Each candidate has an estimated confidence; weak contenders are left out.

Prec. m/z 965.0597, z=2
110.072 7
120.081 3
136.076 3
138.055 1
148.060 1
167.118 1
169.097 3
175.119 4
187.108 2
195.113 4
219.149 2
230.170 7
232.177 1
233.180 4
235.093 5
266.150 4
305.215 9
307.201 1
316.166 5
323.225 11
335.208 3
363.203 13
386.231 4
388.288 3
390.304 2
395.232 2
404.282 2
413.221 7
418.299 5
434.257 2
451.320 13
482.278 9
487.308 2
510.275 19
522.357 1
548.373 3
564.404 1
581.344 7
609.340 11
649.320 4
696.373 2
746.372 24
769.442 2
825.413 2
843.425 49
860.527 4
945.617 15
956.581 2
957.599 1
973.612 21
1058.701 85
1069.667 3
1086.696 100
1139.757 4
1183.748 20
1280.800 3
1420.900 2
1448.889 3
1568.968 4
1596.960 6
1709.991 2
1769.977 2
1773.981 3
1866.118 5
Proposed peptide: [TMTpro]-RVTAAGLIPPPAFVSE, probability 98%
Mods: a TMTpro tag on the N-terminus | Formula: C83[13C]7H146N20[15N]2O24 | Error: -0.4 ppm | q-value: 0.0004 | From protein: NADH dehydrogenase [ubiquinone] 1 alpha subcomplex assembly factor 3 (NDUFAF3, A0A9F5IRL0) | Residues: 159-174 | Observed mass: 1928.105 Da | Order not shown by the fragments: R1-G6, P11-A12, F13-V14
Assignments:
1086.696  b(8)
1058.701  a(8)
843.425  y(8)
746.372  y(7)
973.612  b(7)
1183.748  b(9)
510.275  int PPPAF
945.617  a(7)
363.203  int PPPA
609.340  int PPPAFV
305.215  whole tag
413.221  int PPAF
316.166  int PAF
235.093  y(2)
860.527  b(6)
649.320  y(6)
195.113  int PP
266.150  int PPA
1448.889  b(12)
120.081  imm. F
169.097  int PA
1280.800  b(10)
1069.667  b(8)-NH3
1420.900  a(12)
956.581  b(7)-NH3
825.413  y(8)-H2O
187.108  int VS
148.060  y(1)
167.118  int PP-CO

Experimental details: The biological material was derived from Python bivittatus. Conditions of this sample: material: heart ventricle tissue; mixed: pooled feeding timepoints (TMT multiplex). Cleavage enzyme: trypsin. Note that the instrument was Q Exactive HF-X. Fragment peaks have been charge-reduced to 1+ wherever their charge could be determined.